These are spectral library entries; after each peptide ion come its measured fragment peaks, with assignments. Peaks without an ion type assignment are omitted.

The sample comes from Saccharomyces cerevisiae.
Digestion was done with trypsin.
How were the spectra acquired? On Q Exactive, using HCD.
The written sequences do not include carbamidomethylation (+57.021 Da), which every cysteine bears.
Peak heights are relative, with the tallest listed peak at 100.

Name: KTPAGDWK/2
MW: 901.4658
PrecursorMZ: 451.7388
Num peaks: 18
70.066 34 imm P
84.081 52 imm K-NH3
101.108 5 a1
129.102 100 y1-H2O
130.085 12 y1-NH3
147.112 24 y1
159.092 3 imm W
212.140 5 b2-H2O
226.118 6 int. PAG
230.148 8 b2
316.168 3 y2-NH3
333.192 22 y2
337.167 7 y6^2+
341.143 16 int. PAGD
527.225 3 int. PAGDW
576.277 3 y5
673.329 25 y6
774.383 3 y7
Chance of being right: 0.99

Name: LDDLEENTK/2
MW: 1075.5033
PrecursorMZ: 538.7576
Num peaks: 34
84.081 11 imm K-NH3
86.096 100 imm L/I
87.055 2 imm N
102.055 2 imm E
129.102 10 y1-H2O
130.085 5 y1-NH3
147.113 9 y1
201.123 33 a2
211.106 2 b2-H2O
216.099 3 int. NT
229.119 23 b2
230.149 2 y2-H2O
231.062 2 int. DD
243.133 2 int. LE
248.158 7 y2
259.093 2 int. EE
326.135 2 b3-H2O
344.145 20 b3
344.187 1 y3-H2O
345.177 3 y3-NH3
358.161 2 int. DLE
362.200 12 y3
473.236 4 y4-H2O
487.204 2 int. DLEE
491.248 11 y4
602.285 5 y5-H2O
620.286 16 y5
733.367 11 y6
830.396 2 y7-H2O
831.372 2 y7-NH3
848.390 21 y7
945.412 2 y8-H2O
946.406 2 y8-NH3
963.427 17 y8
Chance of being right: 0.99

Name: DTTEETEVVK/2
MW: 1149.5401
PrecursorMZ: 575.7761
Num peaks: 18
84.045 23 imm E-H2O
84.081 48 imm K-NH3
88.040 21 a1
102.055 14 imm E
129.102 54 y1-H2O
130.085 42 y1-NH3
147.112 100 y1
189.086 87 a2
199.072 36 b2-H2O
217.081 37 b2
246.178 37 y2
300.120 24 b3-H2O
330.167 9 int. TEV
345.250 18 y3
474.297 7 y4
704.381 58 y6
833.429 46 y7
934.461 42 y8
Chance of being right: 0.99

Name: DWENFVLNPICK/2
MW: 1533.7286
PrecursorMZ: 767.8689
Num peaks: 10
120.081 27 imm F
129.102 19 y1-H2O
147.113 23 y1
274.119 90 a2
302.113 33 b2
307.143 95 y2
517.281 100 y4
631.317 29 y5
744.408 35 y6
1104.587 21 y9
Chance of being right: 0.99